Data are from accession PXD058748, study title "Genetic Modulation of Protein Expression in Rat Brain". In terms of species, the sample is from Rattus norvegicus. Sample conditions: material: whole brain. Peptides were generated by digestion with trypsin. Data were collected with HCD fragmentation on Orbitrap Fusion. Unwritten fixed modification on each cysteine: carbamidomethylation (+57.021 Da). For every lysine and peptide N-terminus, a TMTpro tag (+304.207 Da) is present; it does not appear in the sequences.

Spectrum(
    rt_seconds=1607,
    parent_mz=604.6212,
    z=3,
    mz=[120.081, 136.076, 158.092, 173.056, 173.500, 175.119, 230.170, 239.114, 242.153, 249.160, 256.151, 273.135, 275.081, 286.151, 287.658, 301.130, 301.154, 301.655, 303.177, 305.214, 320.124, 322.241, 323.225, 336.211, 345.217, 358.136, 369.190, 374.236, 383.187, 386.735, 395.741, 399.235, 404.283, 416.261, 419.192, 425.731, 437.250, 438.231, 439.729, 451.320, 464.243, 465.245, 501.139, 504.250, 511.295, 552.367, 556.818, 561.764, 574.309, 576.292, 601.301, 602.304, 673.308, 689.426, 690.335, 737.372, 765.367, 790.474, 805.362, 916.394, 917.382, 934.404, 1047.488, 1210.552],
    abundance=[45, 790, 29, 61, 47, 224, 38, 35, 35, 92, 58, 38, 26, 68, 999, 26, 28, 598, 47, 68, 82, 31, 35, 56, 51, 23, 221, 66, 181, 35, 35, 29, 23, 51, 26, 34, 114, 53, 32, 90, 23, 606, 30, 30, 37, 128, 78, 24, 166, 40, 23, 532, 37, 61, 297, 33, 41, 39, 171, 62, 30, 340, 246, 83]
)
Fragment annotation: {"y1": 175.119, "y2": 303.177, "y3": 416.261, "y4": 576.292, "y5": 690.335, "y6": 805.362, "y7": 934.404, "y8": 1047.488, "y9": 1210.552, "b1": 465.245, "b2": 602.304, "b2^2": 301.655, "b3": 765.367, "b3^2": 383.187, "b4^2": 439.729, "b5^2": 504.250, "b6^2": 561.764, "y1-NH3": 158.092, "y2-NH3": 286.151, "y3-NH3": 399.235, "y5-NH3": 673.308, "y7-H2O": 916.394, "y7-NH3": 917.382, "a1": 437.250, "a2": 574.309, "a3": 737.372, "int(HY-CO)": 273.135, "int(NC)": 275.081, "int(HY)": 301.130, "Y immonium": 136.076, "cleaved tag": 305.214}
Match: CHYIEDNCLQR
Confidence in the match: 99%
Modifications: only the fixed ones; Precursor mass error: +0.1 ppm; Share of listed intensity explained: 65%; Cleavages seen: 10 of 10; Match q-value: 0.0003; Taxon: Rattus norvegicus; Observed mass: 1810.842 Da; Residues whose order the peaks leave open: none